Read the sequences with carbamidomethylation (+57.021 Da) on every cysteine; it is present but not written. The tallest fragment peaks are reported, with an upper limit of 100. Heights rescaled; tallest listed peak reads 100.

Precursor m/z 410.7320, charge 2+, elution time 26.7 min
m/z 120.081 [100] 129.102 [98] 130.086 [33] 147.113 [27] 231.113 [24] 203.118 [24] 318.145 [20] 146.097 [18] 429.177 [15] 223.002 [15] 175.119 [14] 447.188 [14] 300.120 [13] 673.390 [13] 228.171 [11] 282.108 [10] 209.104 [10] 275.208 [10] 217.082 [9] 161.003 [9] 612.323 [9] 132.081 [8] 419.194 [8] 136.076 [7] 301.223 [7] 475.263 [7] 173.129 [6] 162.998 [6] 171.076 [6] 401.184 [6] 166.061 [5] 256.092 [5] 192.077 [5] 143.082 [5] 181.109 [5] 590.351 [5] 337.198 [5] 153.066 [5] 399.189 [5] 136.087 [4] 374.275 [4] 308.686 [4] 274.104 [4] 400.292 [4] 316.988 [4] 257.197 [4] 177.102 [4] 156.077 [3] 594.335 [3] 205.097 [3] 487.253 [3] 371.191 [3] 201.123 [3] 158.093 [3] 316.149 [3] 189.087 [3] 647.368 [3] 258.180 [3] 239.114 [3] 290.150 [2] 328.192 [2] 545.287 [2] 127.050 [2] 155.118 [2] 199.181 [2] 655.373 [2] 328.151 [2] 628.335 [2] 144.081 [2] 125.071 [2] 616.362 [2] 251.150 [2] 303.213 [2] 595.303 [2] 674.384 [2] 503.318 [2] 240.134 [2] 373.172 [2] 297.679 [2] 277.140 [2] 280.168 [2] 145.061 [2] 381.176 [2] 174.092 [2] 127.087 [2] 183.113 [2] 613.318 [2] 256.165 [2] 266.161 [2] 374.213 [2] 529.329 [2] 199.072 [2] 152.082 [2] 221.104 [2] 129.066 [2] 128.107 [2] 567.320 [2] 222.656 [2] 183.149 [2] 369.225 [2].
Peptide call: unidentified
Observed mass: 819.449 Da

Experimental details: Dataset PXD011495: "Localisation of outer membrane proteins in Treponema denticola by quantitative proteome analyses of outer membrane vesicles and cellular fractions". Sample source (organism): Treponema denticola ATCC 35405. Experimental condition: strain: ATCC 35405. Proteins were proteolysed with trypsin. MS2 spectra: HCD, acquired on Q Exactive.